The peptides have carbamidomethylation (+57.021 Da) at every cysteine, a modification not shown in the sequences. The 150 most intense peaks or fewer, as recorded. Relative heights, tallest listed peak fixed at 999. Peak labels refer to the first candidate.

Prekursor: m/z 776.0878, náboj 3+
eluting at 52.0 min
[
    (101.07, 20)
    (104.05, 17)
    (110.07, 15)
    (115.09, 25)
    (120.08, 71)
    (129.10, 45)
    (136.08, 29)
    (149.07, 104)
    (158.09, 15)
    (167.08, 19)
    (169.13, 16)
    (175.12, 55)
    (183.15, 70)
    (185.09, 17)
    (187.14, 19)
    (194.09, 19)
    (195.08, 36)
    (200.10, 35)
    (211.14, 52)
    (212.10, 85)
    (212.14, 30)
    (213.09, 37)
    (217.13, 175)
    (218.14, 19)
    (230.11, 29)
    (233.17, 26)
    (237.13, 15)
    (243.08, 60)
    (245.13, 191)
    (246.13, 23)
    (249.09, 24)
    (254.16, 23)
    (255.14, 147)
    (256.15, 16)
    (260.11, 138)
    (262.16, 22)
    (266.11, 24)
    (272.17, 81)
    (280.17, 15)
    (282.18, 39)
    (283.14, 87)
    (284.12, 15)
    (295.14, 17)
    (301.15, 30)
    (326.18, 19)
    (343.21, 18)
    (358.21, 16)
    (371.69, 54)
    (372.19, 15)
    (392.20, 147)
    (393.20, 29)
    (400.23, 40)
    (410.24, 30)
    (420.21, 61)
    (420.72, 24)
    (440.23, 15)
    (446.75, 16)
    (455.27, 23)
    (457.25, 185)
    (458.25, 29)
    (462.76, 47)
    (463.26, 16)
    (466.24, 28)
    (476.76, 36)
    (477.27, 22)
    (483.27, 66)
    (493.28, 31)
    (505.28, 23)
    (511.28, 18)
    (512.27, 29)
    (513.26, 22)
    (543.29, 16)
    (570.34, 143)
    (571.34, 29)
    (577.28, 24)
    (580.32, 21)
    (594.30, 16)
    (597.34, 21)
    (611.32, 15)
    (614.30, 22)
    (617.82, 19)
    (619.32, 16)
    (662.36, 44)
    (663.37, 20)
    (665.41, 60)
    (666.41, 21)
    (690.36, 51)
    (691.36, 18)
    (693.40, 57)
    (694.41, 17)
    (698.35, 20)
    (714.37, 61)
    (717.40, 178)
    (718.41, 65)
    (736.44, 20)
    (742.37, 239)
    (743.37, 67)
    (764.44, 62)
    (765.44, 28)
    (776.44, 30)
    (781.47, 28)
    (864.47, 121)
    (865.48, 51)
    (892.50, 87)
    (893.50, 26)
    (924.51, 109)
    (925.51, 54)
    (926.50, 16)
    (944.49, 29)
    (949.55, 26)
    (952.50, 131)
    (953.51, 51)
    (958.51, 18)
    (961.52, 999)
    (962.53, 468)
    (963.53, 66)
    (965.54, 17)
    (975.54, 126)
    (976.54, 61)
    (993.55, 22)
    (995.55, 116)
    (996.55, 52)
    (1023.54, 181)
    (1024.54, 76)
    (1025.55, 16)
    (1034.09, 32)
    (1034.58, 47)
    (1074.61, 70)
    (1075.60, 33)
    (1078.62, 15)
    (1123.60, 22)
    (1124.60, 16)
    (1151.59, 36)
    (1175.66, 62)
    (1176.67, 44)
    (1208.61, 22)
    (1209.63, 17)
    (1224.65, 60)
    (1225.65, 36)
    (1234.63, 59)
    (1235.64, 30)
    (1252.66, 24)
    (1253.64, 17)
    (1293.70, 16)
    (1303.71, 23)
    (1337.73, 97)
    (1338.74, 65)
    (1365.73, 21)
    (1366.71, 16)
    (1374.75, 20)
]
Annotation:
  175.12 y(1) +R
  272.17 y(2) +P
  343.21 y(3) +A
  400.23 y(4) +G
  457.25 y(5) +G
  570.34 y(6) +L
  717.40 y(7) +F
  864.47 y(8) +F
  961.52 y(9) +P
  1074.61 y(10) +L
  1175.66 y(11) +T
  1303.71 y(12) +Q
  1374.75 y(13) +A
  1034.09 y(19)++
  260.11 b(2) +MQ
  513.26 b(4) +PR
  614.30 b(5) +T
  742.37 b(6) +Q
  371.69 b(6)++
  420.21 b(7)++ +P
  952.50 b(8) +L
  476.76 b(8)++
  1023.54 b(9) +A
  512.27 b(9)++
  1151.59 b(10) +Q
  1252.66 b(11) +T
  1365.73 b(12) +L
  158.09 y(1)-NH3
  254.16 y(2)-H2O
  255.14 y(2)-NH3
  326.18 y(3)-NH3
  440.23 y(5)-NH3
  944.49 y(9)-NH3
  243.08 b(2)-NH3
  1234.63 b(11)-H2O
  617.82 b(11)-H2O++
  926.50 b(16)-H2O++
  714.37 a(6)
  924.51 a(8)
  995.55 a(9)
  1123.60 a(10)
  1224.65 a(11)
  1337.73 a(12)
  183.15 int(PL-CO)
  200.10 int(AQ)
  211.14 int(PL)
  212.10 int(TQ-H2O)
  217.13 int(PF-CO)
  230.11 int(TQ)
  245.13 int(PF)
  282.18 int(PLA)
  283.14 int(GGAP)
  295.14 int(FF)
  301.15 int(AQT)
  358.21 int(LPF)
  392.20 int(PFF)
  410.24 int(QPLA)
  483.27 int(QPRT)
  505.28 int(LPFF)
  511.28 int(PLAQT)
  580.32 int(PRTQP)
  619.32 int(PFFLGG)
  693.40 int(PRTQPL)
  101.07 immonium Q
  104.05 immonium M
  120.08 immonium F
  218.14 int(PF-CO) M+1
  246.13 int(PF) M+1
  256.15 y(2)-NH3 M+1
  372.19 b(6)++ M+1
  393.20 int(PFF) M+1
  420.72 b(7)++ M+1
  458.25 y(5) M+1
  571.34 y(6) M+1
  694.41 int(PRTQPL) M+1
  718.41 y(7) M+1
  743.37 b(6) M+1
  865.48 y(8) M+1
  925.51 a(8) M+1
  953.51 b(8) M+1
  962.53 y(9) M+1
  963.53 y(9) M+2
  996.55 a(9) M+1
  1024.54 b(9) M+1
  1025.55 b(9) M+2
  1075.60 y(10) M+1
  1124.60 a(10) M+1
  1176.67 y(11) M+1
  1225.65 a(11) M+1
  1235.64 b(11)-H2O M+1
  1338.74 a(12) M+1
Top candidate: MQPRTQPLAQTLPFFLGGAPR (0.99)
Molecular formula: C106H168N30O27S | Monoisotopic mass: 2325.2416 Da | Share of listed intensity explained: 79% | Residues the ladder does not order: M1-Q2, P3-R4

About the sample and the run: Sample details: run type: standard. Fragmentation was done with HCD. Sample: chemically synthesised peptides.